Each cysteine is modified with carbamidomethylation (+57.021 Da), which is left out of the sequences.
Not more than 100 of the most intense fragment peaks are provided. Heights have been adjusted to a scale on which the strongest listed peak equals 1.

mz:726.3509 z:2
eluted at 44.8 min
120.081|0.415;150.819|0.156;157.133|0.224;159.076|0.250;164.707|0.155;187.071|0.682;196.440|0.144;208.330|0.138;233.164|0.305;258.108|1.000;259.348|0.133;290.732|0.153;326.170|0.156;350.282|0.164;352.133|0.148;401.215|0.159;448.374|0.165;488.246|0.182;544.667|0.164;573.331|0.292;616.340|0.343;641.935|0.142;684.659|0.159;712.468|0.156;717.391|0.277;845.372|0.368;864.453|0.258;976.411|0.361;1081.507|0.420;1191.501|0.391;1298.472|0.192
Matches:
1. GEAIGCFTPQ[+0.9840]SRK (80%)
2. GEAIGCFTPQSR[+0.9840]K (5%)
Protein match: Plakophilin 3a (PKP3, A0A671U3G5)
Position in protein: 614-626
Taxon: Sparus aurata
Observed mass: 1450.687 Da
Peaks accounted for, taking the likeliest candidate: 120.081 immonium F, 159.076 a2, 187.071 b2, 258.108 b3, 616.340 y5, 717.391 y6, 864.453 y7, 1081.507 y9

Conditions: The sample was sourced from Sparus aurata. Experimental condition: material: skin mucus; treatment: hypoxia. Digestion protease: trypsin. Measured on Q Exactive.